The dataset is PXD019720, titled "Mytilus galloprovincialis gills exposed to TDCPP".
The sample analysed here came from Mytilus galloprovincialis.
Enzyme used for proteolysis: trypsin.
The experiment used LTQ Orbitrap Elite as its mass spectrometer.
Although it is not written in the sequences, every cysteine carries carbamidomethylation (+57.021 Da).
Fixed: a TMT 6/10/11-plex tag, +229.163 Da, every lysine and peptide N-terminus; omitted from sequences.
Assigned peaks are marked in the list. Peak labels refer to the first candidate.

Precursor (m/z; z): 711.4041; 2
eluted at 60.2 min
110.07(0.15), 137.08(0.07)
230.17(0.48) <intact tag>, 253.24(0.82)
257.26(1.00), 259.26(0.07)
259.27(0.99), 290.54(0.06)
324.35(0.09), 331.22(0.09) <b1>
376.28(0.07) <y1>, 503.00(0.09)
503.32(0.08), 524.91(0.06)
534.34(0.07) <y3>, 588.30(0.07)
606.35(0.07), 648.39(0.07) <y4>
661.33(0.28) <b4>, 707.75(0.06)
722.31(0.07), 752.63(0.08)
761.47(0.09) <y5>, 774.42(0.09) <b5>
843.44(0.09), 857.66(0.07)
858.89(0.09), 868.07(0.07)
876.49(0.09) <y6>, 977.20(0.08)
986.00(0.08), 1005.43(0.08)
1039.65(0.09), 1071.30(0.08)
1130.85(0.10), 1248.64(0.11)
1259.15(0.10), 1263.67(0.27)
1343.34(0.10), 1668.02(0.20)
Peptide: TQSDLNTGK
Assignment confidence: very likely, 90%
Also possible: none close
Formula: C54[13C]8H106N14[15N]2O21; Calculated mass: 1420.7928 Da; Precursor error: +0.6 ppm; Matched intensity: 20%; Backbone bonds with an ion: 6 of 8; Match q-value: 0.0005; Taxon: Mytilus galloprovincialis; Order not fixed by the main ion series: Q2-S3, T7-G8